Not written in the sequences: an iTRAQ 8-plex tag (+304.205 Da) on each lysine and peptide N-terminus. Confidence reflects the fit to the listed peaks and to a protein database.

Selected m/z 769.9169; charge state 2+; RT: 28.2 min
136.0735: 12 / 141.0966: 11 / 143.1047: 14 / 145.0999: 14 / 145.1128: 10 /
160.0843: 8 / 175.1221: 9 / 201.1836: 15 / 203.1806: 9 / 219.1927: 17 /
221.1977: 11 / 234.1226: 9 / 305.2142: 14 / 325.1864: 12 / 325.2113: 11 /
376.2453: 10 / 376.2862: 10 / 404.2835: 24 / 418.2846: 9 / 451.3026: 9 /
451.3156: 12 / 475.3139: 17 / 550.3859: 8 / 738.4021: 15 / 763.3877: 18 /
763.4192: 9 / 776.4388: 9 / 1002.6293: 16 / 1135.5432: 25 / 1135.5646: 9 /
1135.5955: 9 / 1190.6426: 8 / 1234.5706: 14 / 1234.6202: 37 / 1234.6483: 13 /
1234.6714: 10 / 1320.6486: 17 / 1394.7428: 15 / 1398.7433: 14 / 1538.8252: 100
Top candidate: VAATEPMNVFR
How sure: good
Next best: -
Molecular formula: C61[13C]7H111N18[15N]O19S
Precursor mass error: -2.4 ppm
Intensity explained: 34%
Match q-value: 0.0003
From protein: Membrane protein (TEU_08640, A0A097QV88)
Protein positions: 257-267
Taxon: Thermococcus eurythermalis
Observed mass: 1537.819 Da
Fragment annotation: 1538.83: parent+ | 404.28: b1+ | 763.39: y6+ | 475.31: b2+ | 305.21: cleaved tag | 376.29: a1+ | 776.44: b5+ | 1135.56: y10+ | 175.12: y1+

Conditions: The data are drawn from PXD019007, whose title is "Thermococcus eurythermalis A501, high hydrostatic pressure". The origin of the sample is Thermococcus eurythermalis. Conditions of this sample: strain: A501; material: cells; medium: Thermococcales rich medium; genome: CP008887-CP008888. The protein sample was treated with trypsin for digestion. The experiment used TripleTOF 5600 as its mass spectrometer.